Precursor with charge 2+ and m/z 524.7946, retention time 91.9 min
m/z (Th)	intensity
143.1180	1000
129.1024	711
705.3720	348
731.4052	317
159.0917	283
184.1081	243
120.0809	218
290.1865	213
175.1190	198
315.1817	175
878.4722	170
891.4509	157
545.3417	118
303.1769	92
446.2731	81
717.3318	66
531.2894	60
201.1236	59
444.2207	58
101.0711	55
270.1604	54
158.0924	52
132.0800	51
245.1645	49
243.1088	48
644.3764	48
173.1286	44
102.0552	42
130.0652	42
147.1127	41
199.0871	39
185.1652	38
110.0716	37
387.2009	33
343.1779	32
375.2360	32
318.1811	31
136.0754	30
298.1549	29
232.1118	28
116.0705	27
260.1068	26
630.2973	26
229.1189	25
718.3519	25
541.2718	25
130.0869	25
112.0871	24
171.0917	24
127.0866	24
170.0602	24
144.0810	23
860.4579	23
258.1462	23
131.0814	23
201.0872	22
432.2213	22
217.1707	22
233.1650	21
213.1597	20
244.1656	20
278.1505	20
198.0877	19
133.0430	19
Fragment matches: y1 +R 175.1190 | y2 +Q 303.1769 | y3 +E 432.2213 | y4 +V 531.2894 | y5 +I 644.3764 | y6 +S 731.4052 | y7 +F 878.4722 | b2 +(cam)-IF 318.1811 | y1-NH3 158.0924 | y7-H2O 860.4579 | b3-H2O 387.2009 | a1 143.1180 | a2 290.1865 | int. SI-CO 173.1286 | int. IV-CO 185.1652 | int. SI 201.1236 | int. IV 213.1597 | int. VE 229.1189 | Imm-Q 101.0711 | Imm-E 102.0552 | Imm-R-NH3 112.0871 | Imm-F 120.0809
Likeliest peptide: (cam)-IFSIVEQR [0.85]; alternatively none of these [0.15]
Modified residues: carbamidomethylation on the N-terminus; Backbone bonds with an ion: 7 of 7; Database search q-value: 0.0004; Organism: Homo sapiens; Observed mass: 1047.575 Da; Order not shown by the fragments: none

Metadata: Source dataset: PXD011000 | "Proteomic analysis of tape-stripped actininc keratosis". Organism(s): Homo sapiens. The proteins were cleaved with trypsin. Peptides were fragmented with HCD and the spectra were recorded on Q Exactive.